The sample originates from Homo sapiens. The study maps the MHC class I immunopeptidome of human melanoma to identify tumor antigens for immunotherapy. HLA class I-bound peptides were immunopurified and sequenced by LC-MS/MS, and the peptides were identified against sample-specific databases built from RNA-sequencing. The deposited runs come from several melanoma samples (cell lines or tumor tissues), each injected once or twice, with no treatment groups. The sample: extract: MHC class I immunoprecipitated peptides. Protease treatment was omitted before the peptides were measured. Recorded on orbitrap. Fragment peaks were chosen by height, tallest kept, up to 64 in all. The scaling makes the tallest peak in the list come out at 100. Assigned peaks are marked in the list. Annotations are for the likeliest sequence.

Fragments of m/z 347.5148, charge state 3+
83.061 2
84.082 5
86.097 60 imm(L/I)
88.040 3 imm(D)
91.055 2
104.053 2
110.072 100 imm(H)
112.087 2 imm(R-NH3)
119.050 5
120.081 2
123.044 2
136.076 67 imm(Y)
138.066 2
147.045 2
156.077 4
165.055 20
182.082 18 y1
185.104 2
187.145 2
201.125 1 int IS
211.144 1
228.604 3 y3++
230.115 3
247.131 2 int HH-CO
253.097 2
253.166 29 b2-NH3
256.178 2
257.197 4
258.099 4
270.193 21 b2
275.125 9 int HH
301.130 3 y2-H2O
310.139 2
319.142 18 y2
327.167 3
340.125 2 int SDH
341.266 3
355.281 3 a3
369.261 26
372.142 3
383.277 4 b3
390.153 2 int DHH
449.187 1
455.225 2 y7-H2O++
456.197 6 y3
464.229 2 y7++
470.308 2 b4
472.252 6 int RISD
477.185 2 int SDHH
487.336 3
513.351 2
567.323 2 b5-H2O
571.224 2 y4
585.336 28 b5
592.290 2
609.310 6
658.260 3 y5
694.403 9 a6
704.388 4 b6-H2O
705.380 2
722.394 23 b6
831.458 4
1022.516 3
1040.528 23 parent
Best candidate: LRISDHHY [almost certain]
Modified residues: none; Elemental formula: C46H69N15O13; Share of listed intensity explained: 78%; Bonds covered: 7 of 7; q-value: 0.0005; Protein match: Interleukin-1 beta (IL1B, P01584); Species: Homo sapiens; Precursor neutral mass: 1039.523 Da